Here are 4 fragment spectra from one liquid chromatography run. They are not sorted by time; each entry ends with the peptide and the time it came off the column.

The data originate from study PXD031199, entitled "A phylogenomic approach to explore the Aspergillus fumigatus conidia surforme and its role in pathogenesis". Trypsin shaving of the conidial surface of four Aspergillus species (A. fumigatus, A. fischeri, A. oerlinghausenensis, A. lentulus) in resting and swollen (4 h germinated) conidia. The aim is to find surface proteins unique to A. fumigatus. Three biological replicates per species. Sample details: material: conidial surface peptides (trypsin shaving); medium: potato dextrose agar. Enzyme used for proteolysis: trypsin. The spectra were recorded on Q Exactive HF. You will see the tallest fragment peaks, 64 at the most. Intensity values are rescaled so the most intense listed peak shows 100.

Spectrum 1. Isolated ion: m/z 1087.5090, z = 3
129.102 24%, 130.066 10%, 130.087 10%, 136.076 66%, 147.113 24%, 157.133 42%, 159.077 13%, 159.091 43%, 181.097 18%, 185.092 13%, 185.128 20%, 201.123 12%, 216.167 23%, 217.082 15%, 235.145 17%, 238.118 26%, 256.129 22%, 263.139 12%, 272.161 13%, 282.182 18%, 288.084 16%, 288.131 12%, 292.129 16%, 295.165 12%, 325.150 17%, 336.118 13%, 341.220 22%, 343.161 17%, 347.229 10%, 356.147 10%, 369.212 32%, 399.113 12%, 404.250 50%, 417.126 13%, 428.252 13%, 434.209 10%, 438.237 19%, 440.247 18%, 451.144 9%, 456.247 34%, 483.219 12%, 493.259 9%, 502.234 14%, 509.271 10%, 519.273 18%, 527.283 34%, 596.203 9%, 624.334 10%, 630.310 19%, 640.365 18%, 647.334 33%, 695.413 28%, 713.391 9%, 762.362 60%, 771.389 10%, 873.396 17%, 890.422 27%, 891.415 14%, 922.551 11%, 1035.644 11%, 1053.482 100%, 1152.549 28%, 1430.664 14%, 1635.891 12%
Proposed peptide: AISPSAISVEWISTSEDGDYVYQDQDGSLK
Confidence: almost certain
Assignments:
129.102 24% [y(1)-H2O+], 130.066 10% [n/a], 130.087 10% [y(1)-NH3+], 136.076 66% [Y immonium], 147.113 24% [y(1)+], 157.133 42% [a(2)+], 159.077 13% [internal SA], 159.091 43% [W immonium], 181.097 18% [n/a], 185.092 13% [internal SP], 185.128 20% [b(2)+], 201.123 12% [internal IS], 216.167 23% [n/a], 217.082 15% [internal SE], 235.145 17% [internal YV-CO], 238.118 26% [internal PSA-H2O], 256.129 22% [internal PSA], 263.139 12% [internal YV], 272.161 13% [b(3)+], 282.182 18% [n/a], 288.084 16% [internal DGD], 288.131 12% [n/a], 292.129 16% [internal YQ], 295.165 12% [n/a], 325.150 17% [n/a], 336.118 13% [internal GDY], 341.220 22% [a(4)+], 343.161 17% [internal SPSA], 347.229 10% [y(3)+], 356.147 10% [n/a], 369.212 32% [b(4)+], 399.113 12% [n/a], 404.250 50% [y(4)+], 417.126 13% [internal EDGD], 428.252 13% [a(5)+], 434.209 10% [n/a], 438.237 19% [b(5)-H2O+], 440.247 18% [n/a], 451.144 9% [internal DGDY], 456.247 34% [b(5)+], 483.219 12% [n/a], 493.259 9% [n/a], 502.234 14% [n/a], 509.271 10% [b(6)-H2O+], 519.273 18% [y(5)+], 527.283 34% [b(6)+], 596.203 9% [n/a], 624.334 10% [n/a], 630.310 19% [y(6)-NH3+], 640.365 18% [b(7)+], 647.334 33% [y(6)+], 695.413 28% [n/a], 713.391 9% [n/a], 762.362 60% [y(7)+], 771.389 10% [n/a], 873.396 17% [y(8)-NH3+], 890.422 27% [y(8)+], 891.415 14% [n/a], 922.551 11% [n/a], 1035.644 11% [n/a], 1053.482 100% [y(9)+], 1152.549 28% [y(10)+], 1430.664 14% [n/a], 1635.891 12% [n/a]
RT: 59.3 min

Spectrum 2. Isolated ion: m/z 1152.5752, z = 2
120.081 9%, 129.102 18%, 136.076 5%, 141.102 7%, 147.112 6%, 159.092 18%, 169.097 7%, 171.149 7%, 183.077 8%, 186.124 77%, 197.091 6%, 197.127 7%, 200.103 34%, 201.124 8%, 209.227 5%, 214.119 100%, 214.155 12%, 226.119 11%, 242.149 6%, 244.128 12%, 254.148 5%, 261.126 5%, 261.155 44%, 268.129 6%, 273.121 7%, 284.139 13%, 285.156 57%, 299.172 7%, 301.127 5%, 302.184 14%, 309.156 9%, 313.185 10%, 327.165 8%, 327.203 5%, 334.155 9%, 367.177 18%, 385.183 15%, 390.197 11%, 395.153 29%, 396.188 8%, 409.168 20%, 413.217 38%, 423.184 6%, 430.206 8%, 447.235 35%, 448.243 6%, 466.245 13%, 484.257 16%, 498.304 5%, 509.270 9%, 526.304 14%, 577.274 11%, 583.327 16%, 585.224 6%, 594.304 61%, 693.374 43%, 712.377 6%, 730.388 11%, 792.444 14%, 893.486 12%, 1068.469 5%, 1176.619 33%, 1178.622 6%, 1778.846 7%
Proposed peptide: NVAQISGQNSEPWTVVFWNK
Confidence: almost certain
Assignments:
120.081 9% [F immonium], 129.102 18% [y(1)-H2O+], 136.076 5% [n/a], 141.102 7% [n/a], 147.112 6% [y(1)+], 159.092 18% [W immonium], 169.097 7% [n/a], 171.149 7% [n/a], 183.077 8% [n/a], 186.124 77% [a(2)+], 197.091 6% [b(2)-NH3+], 197.127 7% [n/a], 200.103 34% [internal AQ], 201.124 8% [internal IS], 209.227 5% [n/a], 214.119 100% [b(2)+], 214.155 12% [internal QI-CO], 226.119 11% [n/a], 242.149 6% [internal QI], 244.128 12% [y(2)-NH3+], 254.148 5% [n/a], 261.126 5% [n/a], 261.155 44% [y(2)+], 268.129 6% [b(3)-NH3+], 273.121 7% [internal SGQ], 284.139 13% [internal PW], 285.156 57% [b(3)+], 299.172 7% [internal VAQ], 301.127 5% [internal WN], 302.184 14% [n/a], 309.156 9% [n/a], 313.185 10% [internal AQI], 327.165 8% [n/a], 327.203 5% [n/a], 334.155 9% [internal FW], 367.177 18% [n/a], 385.183 15% [n/a], 390.197 11% [n/a], 395.153 29% [n/a], 396.188 8% [b(4)-NH3+], 409.168 20% [n/a], 413.217 38% [b(4)+], 423.184 6% [n/a], 430.206 8% [y(3)-NH3+], 447.235 35% [y(3)+], 448.243 6% [n/a], 466.245 13% [n/a], 484.257 16% [internal PWTV], 498.304 5% [a(5)+], 509.270 9% [b(5)-NH3+], 526.304 14% [b(5)+], 577.274 11% [y(4)-NH3+], 583.327 16% [internal PWTVV], 585.224 6% [n/a], 594.304 61% [y(4)+], 693.374 43% [y(5)+], 712.377 6% [n/a], 730.388 11% [internal PWTVVF], 792.444 14% [y(6)+], 893.486 12% [y(7)+], 1068.469 5% [n/a], 1176.619 33% [y(9)+], 1178.622 6% [n/a], 1778.846 7% [y(15)+]
RT: 63.4 min

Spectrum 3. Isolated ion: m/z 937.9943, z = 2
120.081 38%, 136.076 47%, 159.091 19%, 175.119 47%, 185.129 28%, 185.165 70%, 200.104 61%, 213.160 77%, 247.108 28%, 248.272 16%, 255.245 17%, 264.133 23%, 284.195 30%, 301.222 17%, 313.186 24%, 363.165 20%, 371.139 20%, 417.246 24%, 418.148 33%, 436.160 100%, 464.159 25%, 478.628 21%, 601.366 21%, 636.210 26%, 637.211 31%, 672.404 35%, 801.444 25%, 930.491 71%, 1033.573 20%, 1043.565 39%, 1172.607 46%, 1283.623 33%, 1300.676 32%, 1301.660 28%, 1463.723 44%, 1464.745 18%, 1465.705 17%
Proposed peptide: VLAQYQEIEEALALER
Confidence: almost certain
Assignments:
120.081 38% [n/a], 136.076 47% [Y immonium], 159.091 19% [n/a], 175.119 47% [y(1)+], 185.129 28% [internal LA], 185.165 70% [a(2)+], 200.104 61% [internal AQ], 213.160 77% [b(2)+], 247.108 28% [n/a], 248.272 16% [n/a], 255.245 17% [n/a], 264.133 23% [n/a], 284.195 30% [b(3)+], 301.222 17% [n/a], 313.186 24% [internal LAQ], 363.165 20% [internal AQY], 371.139 20% [n/a], 417.246 24% [y(3)+], 418.148 33% [n/a], 436.160 100% [n/a], 464.159 25% [n/a], 478.628 21% [n/a], 601.366 21% [y(5)+], 636.210 26% [n/a], 637.211 31% [n/a], 672.404 35% [y(6)+], 801.444 25% [y(7)+], 930.491 71% [y(8)+], 1033.573 20% [n/a], 1043.565 39% [y(9)+], 1172.607 46% [y(10)+], 1283.623 33% [n/a], 1300.676 32% [y(11)+], 1301.660 28% [n/a], 1463.723 44% [y(12)+], 1464.745 18% [n/a], 1465.705 17% [n/a]
RT: 60.3 min

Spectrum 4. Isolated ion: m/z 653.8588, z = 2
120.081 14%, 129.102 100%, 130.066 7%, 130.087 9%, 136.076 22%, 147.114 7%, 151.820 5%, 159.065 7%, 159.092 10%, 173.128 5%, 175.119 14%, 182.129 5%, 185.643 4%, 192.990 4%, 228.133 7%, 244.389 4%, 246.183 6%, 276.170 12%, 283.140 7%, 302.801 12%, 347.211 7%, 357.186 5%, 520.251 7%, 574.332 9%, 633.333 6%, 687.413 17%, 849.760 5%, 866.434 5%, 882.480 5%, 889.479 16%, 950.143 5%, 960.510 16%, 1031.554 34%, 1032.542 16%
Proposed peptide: FKAASDITVQAR
Confidence: almost certain
Assignments:
120.081 14% [F immonium], 129.102 100% [n/a], 130.066 7% [n/a], 130.087 9% [n/a], 136.076 22% [n/a], 147.114 7% [n/a], 151.820 5% [n/a], 159.065 7% [n/a], 159.092 10% [n/a], 173.128 5% [n/a], 175.119 14% [y(1)+], 182.129 5% [n/a], 185.643 4% [n/a], 192.990 4% [n/a], 228.133 7% [n/a], 244.389 4% [n/a], 246.183 6% [n/a], 276.170 12% [b(2)+], 283.140 7% [n/a], 302.801 12% [n/a], 347.211 7% [b(3)+], 357.186 5% [y(3)-NH3+], 520.251 7% [n/a], 574.332 9% [y(5)+], 633.333 6% [n/a], 687.413 17% [y(6)+], 849.760 5% [n/a], 866.434 5% [n/a], 882.480 5% [n/a], 889.479 16% [y(8)+], 950.143 5% [n/a], 960.510 16% [y(9)+], 1031.554 34% [y(10)+], 1032.542 16% [n/a]
RT: 47.4 min